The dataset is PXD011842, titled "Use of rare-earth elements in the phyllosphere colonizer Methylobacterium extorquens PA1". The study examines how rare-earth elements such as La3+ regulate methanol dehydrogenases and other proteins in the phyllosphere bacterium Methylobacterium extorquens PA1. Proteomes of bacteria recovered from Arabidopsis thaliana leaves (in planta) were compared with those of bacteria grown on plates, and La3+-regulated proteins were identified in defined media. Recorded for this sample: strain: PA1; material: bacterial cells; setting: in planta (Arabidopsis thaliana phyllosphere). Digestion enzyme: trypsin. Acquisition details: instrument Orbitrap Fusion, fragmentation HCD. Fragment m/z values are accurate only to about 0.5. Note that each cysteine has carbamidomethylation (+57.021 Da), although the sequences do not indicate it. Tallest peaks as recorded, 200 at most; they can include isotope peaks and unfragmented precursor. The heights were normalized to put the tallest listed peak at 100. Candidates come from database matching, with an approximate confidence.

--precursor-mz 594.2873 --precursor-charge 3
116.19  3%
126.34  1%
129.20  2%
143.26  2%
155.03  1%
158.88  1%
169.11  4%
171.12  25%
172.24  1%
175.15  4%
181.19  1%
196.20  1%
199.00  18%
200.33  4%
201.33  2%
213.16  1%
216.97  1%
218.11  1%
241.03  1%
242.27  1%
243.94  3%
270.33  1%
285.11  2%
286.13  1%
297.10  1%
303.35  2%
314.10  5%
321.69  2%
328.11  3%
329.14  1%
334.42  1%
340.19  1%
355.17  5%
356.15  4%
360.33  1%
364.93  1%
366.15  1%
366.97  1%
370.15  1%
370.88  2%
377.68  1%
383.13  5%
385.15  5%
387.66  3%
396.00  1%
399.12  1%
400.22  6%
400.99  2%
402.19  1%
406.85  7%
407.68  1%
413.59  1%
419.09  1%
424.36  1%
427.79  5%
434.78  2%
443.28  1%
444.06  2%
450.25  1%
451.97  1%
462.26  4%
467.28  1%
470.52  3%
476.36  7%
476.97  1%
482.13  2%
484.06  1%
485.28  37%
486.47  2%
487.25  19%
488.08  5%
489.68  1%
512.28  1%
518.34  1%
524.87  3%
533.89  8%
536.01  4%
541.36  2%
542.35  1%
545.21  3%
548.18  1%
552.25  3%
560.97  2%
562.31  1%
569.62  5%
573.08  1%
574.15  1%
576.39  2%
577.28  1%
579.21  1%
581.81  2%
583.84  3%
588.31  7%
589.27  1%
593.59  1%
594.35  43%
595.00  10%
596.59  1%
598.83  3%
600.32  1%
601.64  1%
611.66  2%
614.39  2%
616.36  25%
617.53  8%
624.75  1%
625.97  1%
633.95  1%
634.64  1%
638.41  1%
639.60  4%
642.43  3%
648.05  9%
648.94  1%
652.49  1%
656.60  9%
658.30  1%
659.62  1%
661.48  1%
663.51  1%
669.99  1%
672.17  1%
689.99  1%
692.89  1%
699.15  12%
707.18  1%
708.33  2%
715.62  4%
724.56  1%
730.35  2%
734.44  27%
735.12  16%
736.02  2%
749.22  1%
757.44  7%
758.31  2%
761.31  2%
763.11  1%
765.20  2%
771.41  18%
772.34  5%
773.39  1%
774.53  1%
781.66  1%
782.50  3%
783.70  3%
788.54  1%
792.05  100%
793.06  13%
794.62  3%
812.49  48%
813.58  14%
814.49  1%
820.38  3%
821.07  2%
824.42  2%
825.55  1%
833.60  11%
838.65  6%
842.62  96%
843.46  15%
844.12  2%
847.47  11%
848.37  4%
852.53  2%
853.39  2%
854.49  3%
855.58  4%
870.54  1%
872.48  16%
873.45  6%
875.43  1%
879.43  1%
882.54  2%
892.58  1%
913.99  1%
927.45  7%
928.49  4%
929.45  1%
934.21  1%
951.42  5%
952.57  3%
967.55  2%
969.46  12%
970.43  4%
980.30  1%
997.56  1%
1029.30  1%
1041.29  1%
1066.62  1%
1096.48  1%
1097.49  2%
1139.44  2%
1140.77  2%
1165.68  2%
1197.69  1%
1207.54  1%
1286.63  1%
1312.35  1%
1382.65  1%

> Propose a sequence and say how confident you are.
PTDATRPDDPVESPGAR (prob. 99%)

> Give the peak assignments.
792.05: y15^2 | 842.62: y16^2 | 812.49: y8 | 485.28: b9^2 | 734.44: y14^2 | 616.36: y6 | 171.12: a2 | 487.25: y5 | 199.00: b2 | 813.58: y8 iso1 | 699.15: y13^2 | 969.46: b9 | 833.60: y16-18^2 | 648.05: b12^2 | 617.53: y6 iso1 | 533.89: b10^2 | 927.45: y9 | 406.85: y8^2 | 400.22: y4 | 951.42: b9-18 | 314.10: b3 | 385.15: b4 | 488.08: y5 iso1 | 427.79: b8^2 | 928.49: y9 iso1 | 970.43: b9 iso1 | 175.15: y1 | 642.43: b6 | 854.49: b8 | 952.57: b9-18 iso1

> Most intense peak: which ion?
m/z 792.05 = y15^2; the last 15 residues (DATRPDDPVESPGAR), charge 2+.

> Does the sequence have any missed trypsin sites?
Missed cleavages: none.

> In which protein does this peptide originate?
Uncharacterized protein (TK0001_5205, A0A1P8QK16), residues 3 to 19.

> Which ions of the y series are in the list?
y1, y4, y5, y6, y8, y9, y13, y14, y15 and y16.